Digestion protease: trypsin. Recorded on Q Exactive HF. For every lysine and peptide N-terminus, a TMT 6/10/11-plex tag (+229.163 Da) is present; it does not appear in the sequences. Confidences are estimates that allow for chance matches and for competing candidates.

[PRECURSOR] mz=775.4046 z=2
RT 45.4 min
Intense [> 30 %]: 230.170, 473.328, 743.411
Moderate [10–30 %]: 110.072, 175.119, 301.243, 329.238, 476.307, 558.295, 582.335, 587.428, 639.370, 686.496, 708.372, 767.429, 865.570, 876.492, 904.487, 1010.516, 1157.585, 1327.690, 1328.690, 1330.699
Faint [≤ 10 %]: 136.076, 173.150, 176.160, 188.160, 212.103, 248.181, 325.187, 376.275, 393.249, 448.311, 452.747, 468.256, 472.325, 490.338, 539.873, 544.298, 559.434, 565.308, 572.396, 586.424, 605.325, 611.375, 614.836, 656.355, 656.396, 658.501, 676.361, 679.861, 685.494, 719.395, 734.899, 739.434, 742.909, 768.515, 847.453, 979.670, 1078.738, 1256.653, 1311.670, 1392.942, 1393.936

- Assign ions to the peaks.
    743.411 parent-CH4SO(2+)
  230.170 intact tag
  329.238 b1
  767.429 b4
  1157.585 y9-CH4SO
  301.243 a1
  582.335 y5-CH4SO
  175.119 y1
  904.487 b5
  476.307 b2
  639.370 b3
  1010.516 y8-CH4SO
  876.492 a5
  110.072 imm(H)
  558.295 b7(2+)
  719.395 y6-CH4SO
  611.375 a3
  739.434 a4
  325.187 PNL internal
  847.453 y7-CH4SO
  448.311 a2
  614.836 b8(2+)
  452.747 b5(2+)
  136.076 imm(Y)

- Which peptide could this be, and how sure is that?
  VFYQHPNLM[Oxidation]R (99%)

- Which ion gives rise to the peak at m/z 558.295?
  Assignment for m/z 558.295: b7(2+), i.e. the first 7 residues (VFYQHPN), charge 2+.